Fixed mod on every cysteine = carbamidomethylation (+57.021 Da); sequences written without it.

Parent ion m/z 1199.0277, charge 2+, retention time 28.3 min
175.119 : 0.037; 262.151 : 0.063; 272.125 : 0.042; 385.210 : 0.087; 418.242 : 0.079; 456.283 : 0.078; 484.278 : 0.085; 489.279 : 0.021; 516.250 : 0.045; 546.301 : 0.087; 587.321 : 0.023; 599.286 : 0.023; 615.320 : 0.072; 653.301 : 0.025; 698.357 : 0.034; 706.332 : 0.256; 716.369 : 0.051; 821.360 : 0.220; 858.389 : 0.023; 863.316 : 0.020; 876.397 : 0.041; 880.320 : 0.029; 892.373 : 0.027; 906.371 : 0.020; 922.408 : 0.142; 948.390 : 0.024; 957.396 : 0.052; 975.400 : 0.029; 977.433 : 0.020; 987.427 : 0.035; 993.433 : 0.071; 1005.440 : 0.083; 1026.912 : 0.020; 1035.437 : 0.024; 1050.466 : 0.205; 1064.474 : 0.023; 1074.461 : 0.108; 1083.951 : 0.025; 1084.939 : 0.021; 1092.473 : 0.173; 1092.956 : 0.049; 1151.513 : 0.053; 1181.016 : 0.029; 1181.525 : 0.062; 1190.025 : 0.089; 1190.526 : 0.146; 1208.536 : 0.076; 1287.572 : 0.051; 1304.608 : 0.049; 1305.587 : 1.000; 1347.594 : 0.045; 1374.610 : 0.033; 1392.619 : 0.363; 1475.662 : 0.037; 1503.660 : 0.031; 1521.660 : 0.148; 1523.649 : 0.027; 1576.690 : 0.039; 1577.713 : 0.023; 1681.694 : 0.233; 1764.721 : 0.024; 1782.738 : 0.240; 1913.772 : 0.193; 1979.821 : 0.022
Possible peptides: {"LVN[Deamidated]GVMTCESPGTGATN[Deamidated]CGAGVSR": "95%"}
Mods: deamidation on N3 and deamidation on N17 | Precursor error: +0.1 ppm | Explained intensity: 91% | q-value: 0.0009 | Organism: Ferrimicrobium acidiphilum | Measured neutral mass: 2396.041 Da | Order taken from the database: L1-V2, G14-A15, G21-V22
Ion assignments:
- 1305.587: y14+
- 1392.619: y15+
- 706.332: y7+
- 1782.738: y18+
- 1681.694: y17+
- 821.360: y8+
- 1050.466: y11+
- 1913.772: y19+
- 1092.473: b10+
- 1521.660: y16+
- 1190.526: precursor-NH3++
- 922.408: y9+
- 1074.461: b10-H2O+
- 1190.025: precursor-H2O++
- 546.301: y6+
- 385.210: b4+
- 484.278: b5+
- 1005.440: b9+
- 418.242: y4+
- 456.283: a5+
- 1208.536: y13+
- 615.320: b6+
- 262.151: y2+
- 1151.513: y12+
- 957.396: y19++
- 716.369: b7+
- 1287.572: y14-H2O+
- 1092.956: y22++
- 1347.594: b13+
- 272.125: internal-VN[Deamidated]G
- 876.397: b8+
- 1576.690: b16+
- 1475.662: b15+
- 175.119: y1+
- 987.427: b9-H2O+
- 698.357: b7-H2O+
- 1374.610: y15-H2O+
- 1503.660: y16-H2O+
- 1083.951: y22-H2O++
- 653.301: y14++
- 1764.721: y18-H2O+
- 1035.437: y21++
- 948.390: y19-H2O++
- 858.389: b8-H2O+
- 587.321: a6+
- 1064.474: a10+
- 1979.821: b20+
- 489.279: y5+

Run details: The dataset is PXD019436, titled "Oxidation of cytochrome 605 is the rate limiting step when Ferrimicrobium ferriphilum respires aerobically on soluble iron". In terms of species, the sample is from Ferrimicrobium acidiphilum DSM 19497. The sample: strain: DSM 19497; material: cells. The peptides result from digestion with trypsin. Note that the data were acquired on Orbitrap Fusion with HCD fragmentation.